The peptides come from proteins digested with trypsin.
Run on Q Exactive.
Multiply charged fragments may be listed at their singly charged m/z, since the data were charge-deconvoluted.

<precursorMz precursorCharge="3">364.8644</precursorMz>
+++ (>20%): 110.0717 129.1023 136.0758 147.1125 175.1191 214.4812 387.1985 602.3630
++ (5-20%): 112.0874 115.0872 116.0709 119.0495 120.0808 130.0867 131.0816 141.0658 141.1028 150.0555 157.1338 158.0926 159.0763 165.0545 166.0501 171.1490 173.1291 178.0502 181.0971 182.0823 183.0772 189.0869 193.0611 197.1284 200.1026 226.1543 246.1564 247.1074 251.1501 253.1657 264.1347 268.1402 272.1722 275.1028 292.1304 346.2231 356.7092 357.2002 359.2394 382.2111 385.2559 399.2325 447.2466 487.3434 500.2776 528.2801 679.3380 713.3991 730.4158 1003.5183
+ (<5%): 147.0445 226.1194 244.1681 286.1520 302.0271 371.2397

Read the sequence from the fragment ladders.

A precursor at m/z 364.8644 with charge 3+ means a neutral mass of 1091.571 Da.

From the C-terminus, the y series, with water plus one proton (19.018) as its origin:
y1 175.1191: +156.1013 = R
y2 246.1564: +71.0373 = A
y3 359.2394: +113.0830 = L/I
y4 487.3434: +128.1040 = K
y5 602.3630: +115.0196 = D
y6 730.4158: +128.0528 = Q
Gap between the last y ion and the whole peptide (MH+): 362.16 = an unresolved gap

The steps fix {362.16}QDKLAR, where a mass stands for residues that they leave open. L = Leu or Ile.

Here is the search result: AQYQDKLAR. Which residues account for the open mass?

The gap of 362.16 is AQY, calculated 362.159.
Calculated mass 1091.572 Da; observed 1091.571 Da.

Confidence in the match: 99%
Matched peaks:
ion	m/z
Imm-R-NH3	112.09
Imm-Y	136.08
y1-NH3	158.09
y1	175.12
b2-NH3	183.08
b2	200.10
y4++	244.17
y2	246.16
y6-H2O++	356.71
y6-NH3++	357.20
y3	359.24
y7++	447.25
y4	487.34
y5	602.36
y6-NH3	713.40
y6	730.42
y8-H2O	1003.52